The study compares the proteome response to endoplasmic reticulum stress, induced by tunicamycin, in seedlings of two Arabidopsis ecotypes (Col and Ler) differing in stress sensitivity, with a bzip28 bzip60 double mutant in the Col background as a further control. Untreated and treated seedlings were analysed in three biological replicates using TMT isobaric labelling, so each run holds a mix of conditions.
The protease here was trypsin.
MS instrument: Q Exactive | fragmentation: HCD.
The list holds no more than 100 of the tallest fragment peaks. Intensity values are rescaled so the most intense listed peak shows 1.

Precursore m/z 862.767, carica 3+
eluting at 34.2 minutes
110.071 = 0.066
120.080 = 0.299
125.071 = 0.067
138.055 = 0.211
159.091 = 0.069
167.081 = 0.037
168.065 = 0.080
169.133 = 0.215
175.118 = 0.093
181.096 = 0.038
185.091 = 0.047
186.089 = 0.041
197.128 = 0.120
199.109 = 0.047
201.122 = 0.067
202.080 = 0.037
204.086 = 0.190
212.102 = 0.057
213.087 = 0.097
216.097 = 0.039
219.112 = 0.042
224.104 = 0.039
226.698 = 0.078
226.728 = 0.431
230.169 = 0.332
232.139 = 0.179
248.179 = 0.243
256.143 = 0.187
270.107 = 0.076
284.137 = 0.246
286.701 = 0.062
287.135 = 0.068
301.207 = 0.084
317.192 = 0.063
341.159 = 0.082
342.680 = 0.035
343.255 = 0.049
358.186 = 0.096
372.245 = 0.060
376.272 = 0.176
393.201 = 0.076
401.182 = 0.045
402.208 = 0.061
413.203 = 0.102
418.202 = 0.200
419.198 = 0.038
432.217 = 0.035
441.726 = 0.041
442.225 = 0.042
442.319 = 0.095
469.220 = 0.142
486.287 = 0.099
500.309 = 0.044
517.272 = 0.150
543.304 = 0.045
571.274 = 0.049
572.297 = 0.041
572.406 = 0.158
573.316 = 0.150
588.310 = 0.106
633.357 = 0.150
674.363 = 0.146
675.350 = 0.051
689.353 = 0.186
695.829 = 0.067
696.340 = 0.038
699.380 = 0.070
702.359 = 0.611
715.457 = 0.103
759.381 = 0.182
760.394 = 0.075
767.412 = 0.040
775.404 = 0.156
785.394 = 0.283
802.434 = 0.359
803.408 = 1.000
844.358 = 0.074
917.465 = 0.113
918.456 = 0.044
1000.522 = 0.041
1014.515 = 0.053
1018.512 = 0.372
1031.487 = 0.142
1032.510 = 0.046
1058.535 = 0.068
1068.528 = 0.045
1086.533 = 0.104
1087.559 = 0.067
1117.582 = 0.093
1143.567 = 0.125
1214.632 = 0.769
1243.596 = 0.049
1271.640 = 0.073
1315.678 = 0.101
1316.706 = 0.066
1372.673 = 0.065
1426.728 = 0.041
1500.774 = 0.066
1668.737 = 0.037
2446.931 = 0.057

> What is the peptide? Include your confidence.
(tmt)-AAGGSETPWGQTPVTDLTAVGEGR
P(correct): 99%
Also possible: n/a

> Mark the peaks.
imm. W (159.091), int(PV-CO) (169.133), y1 (175.118), y3++ (181.096), int(GQ) (186.089), int(PV) (197.128), int(TP) (199.109), int(VT) (201.122), int(GGS) (202.080), cleaved tag (230.169), y2 (232.139), int(PW-CO) (256.143), int(PW) (284.137), int(GQT) (287.135), b1 (301.207), int(PWG) (341.159), b2 (372.245), y4-NH3 (401.182), int(PVTD) (413.203), y4 (418.202), y4 isotope (419.198), int(PWGQ) (469.220), b4 (486.287), y5 (517.272), y6-NH3 (571.274), b5 (573.316), y6 (588.310), a6 (674.363), y7 (689.353), b6 (702.359), a7 (775.404), b7-H2O (785.394), y8 (802.434), b7 (803.408), y9 (917.465), y9 isotope (918.456), y10 (1018.512), a9 (1058.535), b9-H2O (1068.528), b9 (1086.533), y11 (1117.582), b10 (1143.567), y12 (1214.632), y13 (1315.678), b12 (1372.673), y14-NH3 (1426.728), y15 (1500.774)

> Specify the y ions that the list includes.
y1, y2, y3, y4, y5, y6, y7, y8, y9, y10, y11, y12, y13 and y15.

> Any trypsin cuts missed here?
Missed sites: 0.

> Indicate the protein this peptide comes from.
Protein STABILIZED1 (STA1, Q9ZT71), residues 302 to 325 (not unique: other genes encoding it, 3).

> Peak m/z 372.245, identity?
For m/z 372.245, the assignment is b2: the first 2 residues (AA), charge 1+.